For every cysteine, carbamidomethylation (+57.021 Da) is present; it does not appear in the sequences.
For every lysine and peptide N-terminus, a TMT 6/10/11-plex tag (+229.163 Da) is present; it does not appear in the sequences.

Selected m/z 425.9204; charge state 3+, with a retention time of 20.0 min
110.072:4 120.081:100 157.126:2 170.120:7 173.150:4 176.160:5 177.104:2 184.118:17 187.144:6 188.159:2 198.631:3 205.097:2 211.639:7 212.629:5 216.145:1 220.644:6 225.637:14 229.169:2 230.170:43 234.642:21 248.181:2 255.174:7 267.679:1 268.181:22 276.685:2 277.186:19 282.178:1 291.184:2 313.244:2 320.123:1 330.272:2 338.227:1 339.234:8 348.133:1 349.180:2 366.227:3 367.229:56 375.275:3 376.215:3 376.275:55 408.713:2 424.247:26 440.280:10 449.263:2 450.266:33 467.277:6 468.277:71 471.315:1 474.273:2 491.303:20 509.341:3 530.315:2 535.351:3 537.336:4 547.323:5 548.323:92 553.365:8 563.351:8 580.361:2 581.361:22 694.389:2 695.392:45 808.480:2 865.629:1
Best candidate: HTLFGDK
Reliability: very high
Also possible: none close
Chemical formula: C53[13C]8H96N12[15N]2O15; Precursor error: +0.4 ppm; Share of listed intensity explained: 79%; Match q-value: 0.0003; Source protein: Albumin (ALB, P02768); Species: Homo sapiens; Termini: one end was not made by the enzyme; Order not fixed by the main ion series: none
Peaks accounted for:
ion	m/z
H immonium	110.07
F immonium	120.08
FG-28 internal	177.10
b1^2	184.12
FG internal	205.10
b2-18^2	225.64
cleaved tag	230.17
b2^2	234.64
b3-18^2	282.18
b3^2	291.18
FGD internal	320.12
a1	339.23
b1	367.23
y1	376.28
a2	440.28
b2-18	450.27
b2	468.28
y2-17	474.27
y2	491.30
y3-18	530.32
y3	548.32
a3	553.37
b3-18	563.35
b3	581.36
y4	695.39
y5	808.48

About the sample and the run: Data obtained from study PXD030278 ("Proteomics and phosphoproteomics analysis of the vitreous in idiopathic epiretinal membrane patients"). Biological source: Homo sapiens. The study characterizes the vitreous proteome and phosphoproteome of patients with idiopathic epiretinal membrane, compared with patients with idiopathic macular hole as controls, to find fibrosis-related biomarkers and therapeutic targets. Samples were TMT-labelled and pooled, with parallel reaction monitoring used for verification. Recorded for this sample: material: vitreous humor. Proteolytic enzyme: trypsin. Fragmentation: HCD; instrument: Orbitrap Exploris 480.